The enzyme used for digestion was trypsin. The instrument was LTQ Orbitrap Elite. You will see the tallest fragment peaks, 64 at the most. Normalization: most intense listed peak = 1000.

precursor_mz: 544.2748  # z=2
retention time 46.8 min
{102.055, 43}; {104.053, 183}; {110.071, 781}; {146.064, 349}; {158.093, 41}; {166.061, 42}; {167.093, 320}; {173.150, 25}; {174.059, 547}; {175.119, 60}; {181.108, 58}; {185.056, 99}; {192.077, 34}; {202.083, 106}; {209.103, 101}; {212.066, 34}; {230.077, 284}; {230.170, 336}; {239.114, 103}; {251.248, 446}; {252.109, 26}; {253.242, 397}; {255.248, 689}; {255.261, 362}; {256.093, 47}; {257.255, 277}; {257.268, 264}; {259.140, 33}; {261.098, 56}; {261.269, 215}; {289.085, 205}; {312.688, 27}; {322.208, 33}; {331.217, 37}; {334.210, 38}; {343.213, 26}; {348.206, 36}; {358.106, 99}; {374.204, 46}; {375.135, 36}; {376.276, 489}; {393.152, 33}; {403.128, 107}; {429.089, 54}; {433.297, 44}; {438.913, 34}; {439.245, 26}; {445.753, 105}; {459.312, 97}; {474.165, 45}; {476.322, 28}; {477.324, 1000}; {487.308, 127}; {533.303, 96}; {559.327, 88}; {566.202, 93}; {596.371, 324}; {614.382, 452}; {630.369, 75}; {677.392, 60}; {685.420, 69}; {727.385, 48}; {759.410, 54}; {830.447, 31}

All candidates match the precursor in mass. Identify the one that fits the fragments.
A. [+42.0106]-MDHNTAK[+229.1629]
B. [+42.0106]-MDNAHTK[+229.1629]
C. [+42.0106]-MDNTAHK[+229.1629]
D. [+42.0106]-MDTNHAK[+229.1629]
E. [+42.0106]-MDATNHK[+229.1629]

B

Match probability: 0.99
Labelled peaks: immonium M = 104.05 | immonium H = 110.07 | a1 = 146.06 | b1 = 174.06 | internal-AH-CO = 181.11 | internal-DN-CO = 202.08 | internal-AH = 209.10 | internal-DN = 230.08 | intact tag = 230.17 | internal-HT = 239.11 | b2 = 289.09 | y4-H2O++ = 334.21 | y4++ = 343.21 | a3 = 375.14 | y1 = 376.28 | b3 = 403.13 | y2-H2O = 459.31 | b4 = 474.17 | y2 = 477.32 | y3-H2O = 596.37 | y3 = 614.38 | y4 = 685.42